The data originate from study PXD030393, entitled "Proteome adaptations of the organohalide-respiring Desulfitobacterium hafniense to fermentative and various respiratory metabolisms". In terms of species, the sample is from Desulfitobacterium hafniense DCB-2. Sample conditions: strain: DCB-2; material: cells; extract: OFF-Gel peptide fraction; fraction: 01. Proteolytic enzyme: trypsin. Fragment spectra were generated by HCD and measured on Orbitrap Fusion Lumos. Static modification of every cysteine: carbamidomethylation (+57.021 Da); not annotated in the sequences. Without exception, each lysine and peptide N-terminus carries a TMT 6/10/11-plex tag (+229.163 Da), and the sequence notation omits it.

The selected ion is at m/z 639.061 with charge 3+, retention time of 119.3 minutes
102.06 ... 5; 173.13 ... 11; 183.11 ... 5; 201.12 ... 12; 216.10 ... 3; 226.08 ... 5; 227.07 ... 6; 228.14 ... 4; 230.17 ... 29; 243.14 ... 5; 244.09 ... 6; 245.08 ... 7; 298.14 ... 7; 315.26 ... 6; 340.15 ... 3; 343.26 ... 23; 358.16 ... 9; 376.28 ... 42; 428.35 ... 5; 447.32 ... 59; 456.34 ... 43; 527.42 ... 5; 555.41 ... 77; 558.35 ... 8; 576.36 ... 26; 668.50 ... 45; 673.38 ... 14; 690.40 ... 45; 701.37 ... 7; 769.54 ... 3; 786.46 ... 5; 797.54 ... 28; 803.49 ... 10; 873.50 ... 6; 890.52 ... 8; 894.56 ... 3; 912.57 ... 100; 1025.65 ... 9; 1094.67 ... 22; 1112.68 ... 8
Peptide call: LIVLEDLSLNEAK, confident, 99%
Molecular formula: C81[13C]8H153N17[15N]2O26
Calculated monoisotopic mass: 1914.1443 Da
Intensity explained: 98%
Bond coverage: 12 of 12
Protein: Large ribosomal subunit protein uL4 (rplD, B8G1W7)
Species: Desulfitobacterium hafniense
Observed mass: 1914.161 Da
Stretches of unproven order: none
Fragment ions:
E immonium	102.06
internal LS-CO	173.13
internal LS-H2O	183.11
internal LS	201.12
internal NE-CO	216.10
internal NE-H2O	226.08
internal ED-H2O	227.07
internal LN	228.14
intact tag	230.17
internal LE	243.14
internal NE	244.09
internal ED	245.08
a(1)	315.26
internal LED-H2O	340.15
b(1)	343.26
internal LED	358.16
y(1)	376.28
a(2)	428.35
y(2)	447.32
b(2)	456.34
a(3)	527.42
b(3)	555.41
y(3)-H2O	558.35
y(3)	576.36
b(4)	668.50
y(4)-NH3	673.38
y(4)	690.40
a(5)	769.54
y(5)-NH3	786.46
b(5)	797.54
y(5)	803.49
y(6)-NH3	873.50
y(6)	890.52
b(6)-H2O	894.56
b(6)	912.57
b(7)	1025.65
b(8)-H2O	1094.67
b(8)	1112.68